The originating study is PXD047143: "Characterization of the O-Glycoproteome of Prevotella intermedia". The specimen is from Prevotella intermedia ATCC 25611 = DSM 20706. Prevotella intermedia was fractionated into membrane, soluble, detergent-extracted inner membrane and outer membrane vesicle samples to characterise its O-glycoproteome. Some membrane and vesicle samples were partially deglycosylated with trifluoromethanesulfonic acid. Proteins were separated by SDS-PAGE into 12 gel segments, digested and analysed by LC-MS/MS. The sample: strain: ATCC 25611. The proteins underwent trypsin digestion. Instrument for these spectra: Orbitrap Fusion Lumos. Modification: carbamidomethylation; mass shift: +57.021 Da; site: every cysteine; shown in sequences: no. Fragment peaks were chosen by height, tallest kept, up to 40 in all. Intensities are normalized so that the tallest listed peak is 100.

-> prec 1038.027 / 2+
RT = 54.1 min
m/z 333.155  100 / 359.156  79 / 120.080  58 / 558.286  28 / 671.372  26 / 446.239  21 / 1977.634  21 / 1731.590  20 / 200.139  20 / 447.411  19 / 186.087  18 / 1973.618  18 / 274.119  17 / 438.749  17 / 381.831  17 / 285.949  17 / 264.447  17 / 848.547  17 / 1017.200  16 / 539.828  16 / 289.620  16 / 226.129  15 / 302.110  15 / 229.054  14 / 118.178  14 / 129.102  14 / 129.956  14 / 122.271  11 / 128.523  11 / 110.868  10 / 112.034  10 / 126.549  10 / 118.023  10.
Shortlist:
  NAFLLCDNLTEIIAKPEN - 90%
Monoisotopic mass: 2074.0405 Da
Intensity explained: 51%
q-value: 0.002
Precursor neutral mass: 2074.039 Da
Peak assignments:
mz,ion
333.155,b3
359.156,y3
120.080,immonium F
558.286,y5
671.372,y6
446.239,b4
200.139,int. AK
186.087,b2
274.119,int. LC